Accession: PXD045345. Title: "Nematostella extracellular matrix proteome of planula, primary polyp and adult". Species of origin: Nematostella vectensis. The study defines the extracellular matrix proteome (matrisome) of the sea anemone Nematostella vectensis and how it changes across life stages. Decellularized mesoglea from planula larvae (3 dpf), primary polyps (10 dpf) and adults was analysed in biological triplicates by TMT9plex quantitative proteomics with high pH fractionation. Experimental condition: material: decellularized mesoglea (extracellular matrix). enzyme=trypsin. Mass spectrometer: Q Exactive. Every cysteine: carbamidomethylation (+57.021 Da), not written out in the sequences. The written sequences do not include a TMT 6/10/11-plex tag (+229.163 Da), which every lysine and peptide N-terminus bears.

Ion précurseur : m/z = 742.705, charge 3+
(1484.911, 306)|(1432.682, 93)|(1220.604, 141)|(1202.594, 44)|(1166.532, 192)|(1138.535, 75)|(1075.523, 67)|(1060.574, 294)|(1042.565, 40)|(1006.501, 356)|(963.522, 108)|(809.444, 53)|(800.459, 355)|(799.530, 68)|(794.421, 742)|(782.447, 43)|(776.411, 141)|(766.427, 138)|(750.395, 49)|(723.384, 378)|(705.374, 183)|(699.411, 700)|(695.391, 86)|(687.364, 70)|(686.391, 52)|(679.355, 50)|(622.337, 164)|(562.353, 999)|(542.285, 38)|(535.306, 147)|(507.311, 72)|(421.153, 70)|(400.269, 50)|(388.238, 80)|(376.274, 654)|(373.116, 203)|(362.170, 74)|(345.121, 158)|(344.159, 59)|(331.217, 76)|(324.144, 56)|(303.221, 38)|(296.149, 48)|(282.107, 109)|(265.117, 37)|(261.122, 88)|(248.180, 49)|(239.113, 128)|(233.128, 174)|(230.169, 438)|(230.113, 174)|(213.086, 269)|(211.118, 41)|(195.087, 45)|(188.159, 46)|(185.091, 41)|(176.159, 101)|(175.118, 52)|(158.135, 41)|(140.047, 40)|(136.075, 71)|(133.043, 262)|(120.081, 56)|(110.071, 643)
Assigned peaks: y1+ 376.27, y2+ 562.35, y3+ 699.41, y4+ 800.46, y5+ 963.52, y6+ 1060.57, y7+ 1220.60, y9+ 1432.68, b1+ 331.22, b2+ 388.24, b3+ 535.31, b4+ 622.34, b5+ 723.38, b6+ 794.42, b8+ 1006.50, b9+ 1166.53, y4-H2O+ 782.45, y6-H2O+ 1042.57, y7-H2O+ 1202.59, b5-H2O+ 705.37, b6-H2O+ 776.41, a1+ 303.22, a3+ 507.31, a5+ 695.39, a6+ 766.43, a9+ 1138.54, PD-CO internal 185.09, TH-CO internal 211.12, PD internal 213.09, PY-CO internal 233.13, TH internal 239.11, PY internal 261.12, YT internal 265.12, HW-CO internal 296.15, HW internal 324.14, PYT-H2O internal 344.16, PYT internal 362.17, PDC internal 373.12, CPY internal 421.15, imm H 110.07, imm F 120.08, imm C(cam) 133.04, imm Y 136.08, cleaved tag 230.17
Proposed sequence: TGFSTAPDCPYTHWK (almost certain)
PTMs: only the fixed ones
Theoretical neutral mass: 2225.0981 Da
Share of listed intensity explained: 85%
Cleavages seen: 13 of 14
Neutral mass: 2225.093 Da
Residues the ladder does not order: P7-D8